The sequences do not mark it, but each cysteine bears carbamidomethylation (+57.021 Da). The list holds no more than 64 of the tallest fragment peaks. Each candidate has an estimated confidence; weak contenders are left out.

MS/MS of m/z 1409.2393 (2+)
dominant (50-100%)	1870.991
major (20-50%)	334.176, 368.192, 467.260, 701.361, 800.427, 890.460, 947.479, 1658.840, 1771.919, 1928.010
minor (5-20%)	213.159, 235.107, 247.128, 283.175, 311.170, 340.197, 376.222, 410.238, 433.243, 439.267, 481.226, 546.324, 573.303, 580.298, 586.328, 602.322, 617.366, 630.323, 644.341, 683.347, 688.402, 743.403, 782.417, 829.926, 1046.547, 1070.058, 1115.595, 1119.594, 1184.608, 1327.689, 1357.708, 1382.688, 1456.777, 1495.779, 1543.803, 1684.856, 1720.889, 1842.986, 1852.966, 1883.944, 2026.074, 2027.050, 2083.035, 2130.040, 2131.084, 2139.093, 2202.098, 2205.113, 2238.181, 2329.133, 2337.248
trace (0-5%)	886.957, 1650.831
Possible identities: {"VLYLGAASGTTVSHVSDLVGPGGVVYAVE": "99%"}
Error: +1.6 ppm
Share of listed intensity explained: 65%
Backbone bonds with an ion: 18 of 28
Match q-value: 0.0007
Specificity: one end was not made by the enzyme
Order not fixed by the main ion series: V1-L2, S8-V12, S13-H14, P21-G23, Y26-A27, V28-E29
What each peak is: 247.128 (y2 +VE), 481.226 (y4 +YA), 580.298 (y5 +V), 890.460 (y9), 947.479 (y10 +G), 1046.547 (y11 +V), 1684.856 (y17), 2130.040 (y22), 2329.133 (y25 +GAA), 213.159 (b2 +VL), 376.222 (b3 +Y), 546.324 (b5 +LG), 617.366 (b6 +A), 688.402 (b7 +A), 1357.708 (b14), 1456.777 (b15 +V), 1543.803 (b16 +S), 1658.840 (b17 +D), 829.926 (b17²⁺), 1771.919 (b18 +L), 1870.991 (b19 +V), 1928.010 (b20 +G), 2139.093 (b23 +PGG), 1070.058 (b23²⁺), 2238.181 (b24 +V), 1119.594 (b24²⁺), 2337.248 (b25 +V), 1115.595 (b12-H2O), 1852.966 (b19-H2O), 1842.986 (a19), 235.107 (YA internal), 311.170 (VGPG internal), 334.176 (YLG internal), 410.238 (PGGVV internal), 433.243 (VVYA internal), 573.303 (PGGVVY internal)

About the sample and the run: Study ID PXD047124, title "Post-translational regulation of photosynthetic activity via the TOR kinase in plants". Taxon: Nicotiana benthamiana. Sample conditions: material: leaf; treatment: AZD-8055 (TOR inhibitor); dose: 10 µM. The enzyme used for digestion was trypsin. Instrument: Q Exactive, HCD.